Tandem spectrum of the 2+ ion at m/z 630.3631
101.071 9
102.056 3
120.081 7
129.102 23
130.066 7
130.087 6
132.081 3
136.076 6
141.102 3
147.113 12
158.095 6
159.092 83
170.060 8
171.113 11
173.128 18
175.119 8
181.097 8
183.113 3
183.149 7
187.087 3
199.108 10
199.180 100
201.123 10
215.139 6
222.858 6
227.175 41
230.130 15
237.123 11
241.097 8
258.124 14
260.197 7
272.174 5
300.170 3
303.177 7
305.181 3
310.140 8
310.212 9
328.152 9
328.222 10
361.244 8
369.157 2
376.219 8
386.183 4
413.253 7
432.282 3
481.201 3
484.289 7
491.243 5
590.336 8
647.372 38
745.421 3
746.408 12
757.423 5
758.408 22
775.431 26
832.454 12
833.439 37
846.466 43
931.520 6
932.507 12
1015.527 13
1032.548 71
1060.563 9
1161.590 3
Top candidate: ILTVSGVVDASAK, confident, 98%
Elemental formula: C55H98N14O19; Calculated monoisotopic mass: 1258.7133 Da; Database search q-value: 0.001; Source protein: K Homology domain-containing protein (BJF96_g2210, A0A2J8CCI6); Observed mass: 1258.712 Da
Marked peaks: 199.180 -> a2; 227.175 -> b2; 833.439 -> y9; 129.102 -> y1-H2O; 1015.527 -> y11-H2O; 147.113 -> y1; 746.408 -> y8; 932.507 -> y10; 201.123 -> y2-NH3; 328.222 -> b3; 310.212 -> b3-H2O; 376.219 -> y4; 130.087 -> y1-NH3; 491.243 -> y5; 305.181 -> y3
Another precursor seems to contribute: LIWAQGGTATLK/2 at m/z 629.86, with 260.197 -> y2; 361.244 -> y3; 413.253 -> b3; 432.282 -> y4; 484.289 -> b4; 647.372 -> y7; 775.431 -> y8; 846.466 -> y9; 1032.548 -> y10

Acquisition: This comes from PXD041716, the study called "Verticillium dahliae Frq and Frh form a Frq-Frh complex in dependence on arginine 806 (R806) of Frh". This sample is of Verticillium dahliae JR2 origin. The study tests whether the clock proteins Frq and Frh of the plant pathogenic fungus Verticillium dahliae form a complex, and whether this depends on arginine 806 of Frh. GFP pull-downs from strains expressing Frh-GFP or Frh(R806H)-GFP were compared with a wild-type control carrying free GFP, in three biological replicates. Conditions of this sample: strain: JR2; material: mycelium; medium: simulated xylem medium; time: 2 days; extract: GFP pull-down eluate. The proteins had been digested by trypsin. The spectra were recorded on Q Exactive HF. Fragments with a clear isotope pattern were recalculated as singly charged ions.